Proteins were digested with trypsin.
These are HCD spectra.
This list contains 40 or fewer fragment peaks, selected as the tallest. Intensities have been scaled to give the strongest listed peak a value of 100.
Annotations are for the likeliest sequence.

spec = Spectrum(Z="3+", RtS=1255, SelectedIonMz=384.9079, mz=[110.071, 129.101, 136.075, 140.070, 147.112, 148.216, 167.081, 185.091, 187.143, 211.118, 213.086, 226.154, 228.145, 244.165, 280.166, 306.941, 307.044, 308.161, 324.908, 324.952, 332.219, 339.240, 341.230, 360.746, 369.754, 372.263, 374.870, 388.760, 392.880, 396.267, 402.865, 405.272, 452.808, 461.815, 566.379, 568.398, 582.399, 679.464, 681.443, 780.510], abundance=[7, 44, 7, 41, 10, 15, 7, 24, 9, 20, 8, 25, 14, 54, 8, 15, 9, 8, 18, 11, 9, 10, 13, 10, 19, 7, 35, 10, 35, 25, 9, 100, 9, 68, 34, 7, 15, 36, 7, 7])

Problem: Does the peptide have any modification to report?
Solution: No, none.

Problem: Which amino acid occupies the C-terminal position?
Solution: That is lysine (K).

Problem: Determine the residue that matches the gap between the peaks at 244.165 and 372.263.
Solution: The step is 128.098; lysine (K) has residue mass 128.095 and matches it.

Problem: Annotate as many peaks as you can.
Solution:
405.27,y7^2
461.82,y8^2
244.17,y2
129.10,y1-H2O
226.15,y2-H2O
369.75,y6^2
582.40,y5
341.23,internal LAR
147.11,y1
339.24,internal PLK
213.09,b2-H2O
372.26,y3

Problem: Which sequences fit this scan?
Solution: ETLARPLKPK
Match probability: 99%

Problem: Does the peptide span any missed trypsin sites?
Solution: The peptide contains none.

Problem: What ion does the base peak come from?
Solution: Peak m/z 405.272 -> y7^2: the last 7 residues (ARPLKPK), charge 2+.

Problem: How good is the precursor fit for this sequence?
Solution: Theory gives m/z 384.9082; the error is then -0.7 ppm.

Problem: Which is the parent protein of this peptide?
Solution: Proliferation-associated protein 2G4 (Rt10032_c02g0849, A0A511K915, Rhodotorula toruloides), residues 370 to 379 (shared; other genes: 2).